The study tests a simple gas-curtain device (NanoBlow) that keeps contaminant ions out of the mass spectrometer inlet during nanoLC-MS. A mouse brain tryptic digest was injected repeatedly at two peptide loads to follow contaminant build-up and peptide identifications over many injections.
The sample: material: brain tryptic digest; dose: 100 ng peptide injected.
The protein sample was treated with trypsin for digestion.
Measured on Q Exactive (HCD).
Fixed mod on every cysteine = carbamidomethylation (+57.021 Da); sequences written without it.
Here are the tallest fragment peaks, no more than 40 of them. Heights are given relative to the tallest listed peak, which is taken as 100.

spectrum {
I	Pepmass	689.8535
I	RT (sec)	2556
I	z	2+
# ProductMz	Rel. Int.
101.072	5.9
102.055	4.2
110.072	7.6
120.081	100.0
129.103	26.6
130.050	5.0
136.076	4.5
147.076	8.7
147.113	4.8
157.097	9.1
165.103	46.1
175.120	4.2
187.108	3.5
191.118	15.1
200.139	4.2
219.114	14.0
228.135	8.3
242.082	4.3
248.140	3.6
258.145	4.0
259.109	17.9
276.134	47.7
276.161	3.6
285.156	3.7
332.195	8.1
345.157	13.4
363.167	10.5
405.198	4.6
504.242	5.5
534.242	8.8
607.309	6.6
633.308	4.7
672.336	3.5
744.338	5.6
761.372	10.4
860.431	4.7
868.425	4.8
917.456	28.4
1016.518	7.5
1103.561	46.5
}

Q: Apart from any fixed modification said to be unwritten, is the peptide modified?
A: No, nothing to report.

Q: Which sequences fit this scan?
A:
* FQSVGVQVEEEK 99%

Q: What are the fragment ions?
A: 101.072 is imm(Q), 102.055 is imm(E), 120.081 is imm(F), 129.103 is y1-H2O, 147.113 is y1, 157.097 is int VG, 187.108 is int SV, 200.139 is int VQ-CO, 228.135 is int VQ, 248.140 is a2, 258.145 is y2-H2O, 259.109 is b2-NH3, 276.134 is b2, 285.156 is int GVQ, 345.157 is b3-H2O, 363.167 is b3, 405.198 is y3, 534.242 is y4, 607.309 is y11-H2O²⁺, 633.308 is y5, 744.338 is y6-NH3, 761.372 is y6, 860.431 is y7, 917.456 is y8, 1016.518 is y9, 1103.561 is y10

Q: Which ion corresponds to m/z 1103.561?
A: The identity of the m/z 1103.561 peak is y10: the last 10 residues (SVGVQVEEEK), charge 1+.

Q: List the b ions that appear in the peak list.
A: b2 and b3.